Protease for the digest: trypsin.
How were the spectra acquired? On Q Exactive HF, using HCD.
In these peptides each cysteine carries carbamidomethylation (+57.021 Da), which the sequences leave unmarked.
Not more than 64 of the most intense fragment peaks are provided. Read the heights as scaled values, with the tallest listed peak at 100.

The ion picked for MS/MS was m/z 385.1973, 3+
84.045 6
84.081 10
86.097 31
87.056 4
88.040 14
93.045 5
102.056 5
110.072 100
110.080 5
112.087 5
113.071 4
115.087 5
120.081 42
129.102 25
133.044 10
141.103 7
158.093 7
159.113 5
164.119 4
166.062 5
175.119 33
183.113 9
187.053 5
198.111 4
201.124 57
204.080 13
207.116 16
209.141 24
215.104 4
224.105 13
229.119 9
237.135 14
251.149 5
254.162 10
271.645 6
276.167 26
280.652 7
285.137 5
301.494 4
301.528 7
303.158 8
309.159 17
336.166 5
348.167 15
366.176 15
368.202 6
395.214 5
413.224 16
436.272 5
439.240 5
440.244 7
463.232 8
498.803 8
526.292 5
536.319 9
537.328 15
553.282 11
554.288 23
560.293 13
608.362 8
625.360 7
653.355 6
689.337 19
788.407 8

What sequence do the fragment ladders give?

The uncharged mass of the precursor at m/z 385.1973 (3+) is 1152.570 Da.

y series from the C-terminal end, starting value H2O + H+ (19.018):
y1 175.119: +156.101 = R
y2 276.167: +101.048 = T
y3 413.224: +137.057 = H
y4 560.293: +147.069 = F
y5 689.337: +129.044 = E
y6 788.407: +99.070 = V
The last y ion falls 365.17 short of MH+, which corresponds to a stretch of undetermined residues

b series, reading in from the N-terminus, initial value a proton (1.007):
b2 229.119: +228.112 = tentatively D + L/I, or E + V, or M + P, order unknown
b3 366.176: +137.057 = H

These steps get as far as <228.112>HVEFHTR, leaving the gaps open.

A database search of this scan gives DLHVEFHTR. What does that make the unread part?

228.112 = DL (calculated 228.111)
Total: 1152.568 Da calculated, 1152.570 Da from the precursor.

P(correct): 0.99
What each peak is:
175.12 y1
276.17 y2
413.22 y3
207.12 y3^2
560.29 y4
280.65 y4^2
689.34 y5
788.41 y6
463.23 y7^2
309.16 y7^3
229.12 b2
366.18 b3
158.09 y1-NH3
395.21 y3-H2O
198.11 y3-H2O^2
271.65 y4-H2O^2
336.17 y5-H2O^2
348.17 b3-H2O
88.04 a1
201.12 a2
209.14 internal-HV-CO
237.14 internal-HV
251.15 internal-LH
285.14 internal-FH
84.05 imm E-H2O
86.10 imm L/I
102.06 imm E
110.07 imm H
112.09 imm R-NH3
120.08 imm F